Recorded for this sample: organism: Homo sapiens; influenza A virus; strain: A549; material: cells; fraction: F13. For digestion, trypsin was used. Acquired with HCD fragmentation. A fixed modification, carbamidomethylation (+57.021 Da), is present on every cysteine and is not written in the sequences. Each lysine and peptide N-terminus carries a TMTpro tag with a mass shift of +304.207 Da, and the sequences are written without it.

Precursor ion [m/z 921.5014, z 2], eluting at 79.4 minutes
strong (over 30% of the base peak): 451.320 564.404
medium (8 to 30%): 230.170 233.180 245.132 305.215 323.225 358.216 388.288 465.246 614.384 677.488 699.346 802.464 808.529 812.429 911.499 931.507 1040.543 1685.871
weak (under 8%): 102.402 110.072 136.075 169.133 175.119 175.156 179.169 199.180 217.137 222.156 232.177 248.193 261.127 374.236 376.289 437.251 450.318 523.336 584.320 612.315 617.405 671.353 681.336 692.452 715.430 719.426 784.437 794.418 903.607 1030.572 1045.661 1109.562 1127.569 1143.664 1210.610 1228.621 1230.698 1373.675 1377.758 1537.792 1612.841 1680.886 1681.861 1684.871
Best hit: CFSLVESTYK
Confidence: secure
Calculated monoisotopic mass: 1840.9890 Da; Explained intensity: 52%; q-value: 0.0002; From protein: N-acetylglucosamine-1-phosphotransferase subunit gamma (GNPTG, Q9UJJ9); Residues: 71-80; Protein's organism: Homo sapiens; Observed mass: 1840.988 Da
Annotated peaks: Y immonium = 136.075, cleaved tag = 305.215, a1 = 437.251, y1 = 451.320, b1 = 465.246, a2 = 584.320, b2 = 612.315, y2 = 614.384, a3 = 671.353, b3-H2O = 681.336, b3 = 699.346, y3 = 715.430, a4 = 784.437, b4-H2O = 794.418, y4 = 802.464, b4 = 812.429, b5 = 911.499, y5 = 931.507, y6 = 1030.572, b6 = 1040.543, b7-H2O = 1109.562, b7 = 1127.569, y7 = 1143.664, b8-H2O = 1210.610, b8 = 1228.621, y8 = 1230.698, b9-H2O = 1373.675, y9 = 1377.758